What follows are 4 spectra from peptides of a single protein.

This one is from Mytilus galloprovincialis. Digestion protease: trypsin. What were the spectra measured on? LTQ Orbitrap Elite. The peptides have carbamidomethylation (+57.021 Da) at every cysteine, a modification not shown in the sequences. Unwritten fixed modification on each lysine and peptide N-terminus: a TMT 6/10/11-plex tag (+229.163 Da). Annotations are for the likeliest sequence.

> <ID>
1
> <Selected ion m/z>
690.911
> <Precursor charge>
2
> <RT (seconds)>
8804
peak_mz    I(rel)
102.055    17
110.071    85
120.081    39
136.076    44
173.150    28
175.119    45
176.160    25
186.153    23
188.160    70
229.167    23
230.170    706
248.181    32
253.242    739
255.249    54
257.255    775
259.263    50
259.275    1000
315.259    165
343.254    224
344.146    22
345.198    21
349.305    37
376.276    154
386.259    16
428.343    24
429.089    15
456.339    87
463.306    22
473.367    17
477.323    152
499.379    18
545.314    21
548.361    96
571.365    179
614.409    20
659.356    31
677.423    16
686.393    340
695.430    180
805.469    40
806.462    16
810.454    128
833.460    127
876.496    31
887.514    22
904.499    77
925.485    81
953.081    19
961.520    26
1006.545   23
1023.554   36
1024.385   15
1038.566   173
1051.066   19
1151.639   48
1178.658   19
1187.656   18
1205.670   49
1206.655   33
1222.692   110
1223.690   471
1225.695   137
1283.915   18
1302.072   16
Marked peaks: 120.08 is imm(F), 230.17 is intact tag, 315.26 is a1+, 343.25 is b1+, 344.15 is int LDD, 376.28 is y1+, 428.34 is a2+, 456.34 is b2+, 477.32 is y2+, 548.36 is y3+, 571.37 is b3+, 677.42 is y4-H2O+, 686.39 is b4+, 695.43 is y4+, 805.47 is a5+, 810.45 is y5+, 833.46 is b5+, 904.50 is b6+, 925.49 is y6+, 1038.57 is y7+
Potential peptides:
1. LLDDFATK - secure

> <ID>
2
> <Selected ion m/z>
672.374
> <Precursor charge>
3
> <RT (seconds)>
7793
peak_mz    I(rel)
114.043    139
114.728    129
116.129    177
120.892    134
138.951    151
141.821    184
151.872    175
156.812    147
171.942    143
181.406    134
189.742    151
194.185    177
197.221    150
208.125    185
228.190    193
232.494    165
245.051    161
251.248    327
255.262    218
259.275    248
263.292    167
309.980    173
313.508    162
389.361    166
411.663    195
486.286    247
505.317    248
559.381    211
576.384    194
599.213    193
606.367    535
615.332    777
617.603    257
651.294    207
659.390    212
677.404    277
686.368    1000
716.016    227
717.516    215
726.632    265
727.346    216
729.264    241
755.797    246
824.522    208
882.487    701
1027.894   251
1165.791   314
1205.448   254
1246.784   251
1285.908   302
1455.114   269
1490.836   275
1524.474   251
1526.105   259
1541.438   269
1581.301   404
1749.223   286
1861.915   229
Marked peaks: 486.29 is b2+, 505.32 is y2+, 606.37 is y3+, 615.33 is b3+, 659.39 is y4-H2O+, 677.40 is y4+, 686.37 is b4+, 882.49 is b6+
Potential peptides:
1. QQEAPVIDDLATEK - secure

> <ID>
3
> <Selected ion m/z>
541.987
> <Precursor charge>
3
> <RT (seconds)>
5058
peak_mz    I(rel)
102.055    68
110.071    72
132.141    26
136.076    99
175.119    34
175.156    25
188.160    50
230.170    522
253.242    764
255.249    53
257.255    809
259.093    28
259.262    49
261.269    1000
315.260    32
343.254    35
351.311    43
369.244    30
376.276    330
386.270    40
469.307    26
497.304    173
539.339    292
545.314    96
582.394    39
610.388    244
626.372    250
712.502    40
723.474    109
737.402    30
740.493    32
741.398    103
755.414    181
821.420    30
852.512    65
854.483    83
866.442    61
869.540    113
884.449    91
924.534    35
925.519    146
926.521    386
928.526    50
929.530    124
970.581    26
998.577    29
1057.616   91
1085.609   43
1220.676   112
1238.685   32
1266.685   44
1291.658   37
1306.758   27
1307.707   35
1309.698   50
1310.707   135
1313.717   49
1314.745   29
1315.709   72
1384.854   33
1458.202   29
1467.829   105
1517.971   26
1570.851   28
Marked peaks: 102.06 is imm(E), 136.08 is imm(Y), 230.17 is intact tag, 376.28 is y1+, 386.27 is b1+, 497.30 is b2-NH3+, 539.34 is y2+, 610.39 is b3-NH3+, 626.37 is y3+, 712.50 is a4+, 723.47 is b4-NH3+, 737.40 is y4-H2O+, 740.49 is b4+, 755.41 is y4+, 852.51 is b5-NH3+, 866.44 is y5-H2O+, 869.54 is b5+, 884.45 is y5+, 998.58 is b6+, 1057.62 is a7+, 1085.61 is b7+, 1220.68 is y8-H2O+, 1238.69 is y8+
Potential peptides:
1. RQLLEESYK - secure

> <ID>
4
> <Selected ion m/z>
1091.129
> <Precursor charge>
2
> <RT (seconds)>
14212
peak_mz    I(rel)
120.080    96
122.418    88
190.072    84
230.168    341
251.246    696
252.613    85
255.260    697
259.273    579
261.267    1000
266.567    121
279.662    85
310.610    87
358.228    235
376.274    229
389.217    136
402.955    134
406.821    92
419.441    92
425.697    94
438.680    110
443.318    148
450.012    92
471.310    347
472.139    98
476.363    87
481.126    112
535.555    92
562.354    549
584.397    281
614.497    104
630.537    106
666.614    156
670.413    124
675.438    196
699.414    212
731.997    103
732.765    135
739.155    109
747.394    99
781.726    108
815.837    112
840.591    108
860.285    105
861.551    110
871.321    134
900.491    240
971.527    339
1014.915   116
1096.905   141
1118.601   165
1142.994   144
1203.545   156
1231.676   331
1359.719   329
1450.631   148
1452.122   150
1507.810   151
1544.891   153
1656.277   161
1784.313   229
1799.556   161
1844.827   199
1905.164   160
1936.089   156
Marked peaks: 120.08 is imm(F), 230.17 is intact tag, 358.23 is b2+, 376.27 is y1+, 389.22 is int FLQ, 443.32 is a3+, 471.31 is b3+, 562.35 is y2+, 584.40 is b4+, 675.44 is y3+, 699.41 is b5+, 900.49 is b7+, 971.53 is b8+, 1118.60 is b9+, 1231.68 is b10+
Potential peptides:
1. AGLIDNSAFLQFIWK - secure

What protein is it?
Spectrin alpha (MGAL_10B045158, A0A8B6D810).